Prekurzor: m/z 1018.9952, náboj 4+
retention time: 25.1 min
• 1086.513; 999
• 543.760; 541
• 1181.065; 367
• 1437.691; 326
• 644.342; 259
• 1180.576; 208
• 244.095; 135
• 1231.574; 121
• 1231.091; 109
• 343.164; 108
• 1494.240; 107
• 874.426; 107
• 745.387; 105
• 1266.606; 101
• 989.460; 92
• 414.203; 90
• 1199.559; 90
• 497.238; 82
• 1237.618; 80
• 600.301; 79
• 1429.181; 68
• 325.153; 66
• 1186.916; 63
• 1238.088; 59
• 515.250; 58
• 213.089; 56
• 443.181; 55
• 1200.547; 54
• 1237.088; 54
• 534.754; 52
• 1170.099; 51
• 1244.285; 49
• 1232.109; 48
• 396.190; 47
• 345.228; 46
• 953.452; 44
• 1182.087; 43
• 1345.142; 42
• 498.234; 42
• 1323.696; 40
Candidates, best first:
  ENVATPSQPARQPGLEPKPEPDFSDADIPDETPSDVAR - 90%
PTMs: none
Chemical formula: C174H270N48O65
Monoisotopic mass: 4071.9298 Da
Share of listed intensity explained: 73%
Bonds covered: 13 of 37
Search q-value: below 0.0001
Measured neutral mass: 4071.952 Da
Identified fragments: 213.089: int PD; 244.095: b2; 325.153: b3-H2O; 343.164: b3; 345.228: y3; 396.190: b4-H2O; 414.203: b4; 443.181: int PDET; 497.238: b5-H2O; 515.250: b5; 534.754: y10-H2O^2+; 543.760: y10^2+; 600.301: y11^2+; 644.342: y6; 745.387: y7; 874.426: y8; 989.460: y9; 1086.513: y10; 1170.099: b22^2+; 1186.916: y33^3+; 1199.559: y22^2+; 1244.285: y35^3+; 1429.181: b27-NH3^2+; 1437.691: b27^2+; 1494.240: b28^2+

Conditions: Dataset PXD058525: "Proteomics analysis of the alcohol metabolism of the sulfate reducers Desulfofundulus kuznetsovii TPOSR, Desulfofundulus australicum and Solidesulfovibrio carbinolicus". Sample details: material: cells; genotype: wild type; treatment: electron donor: ethanol; dose: 20 mM; medium: sulfate basal medium with cobalt and vitamin B12; time: mid-exponential phase. Digest: trypsin. Spectra were recorded on Orbitrap Exploris 480 using HCD fragmentation.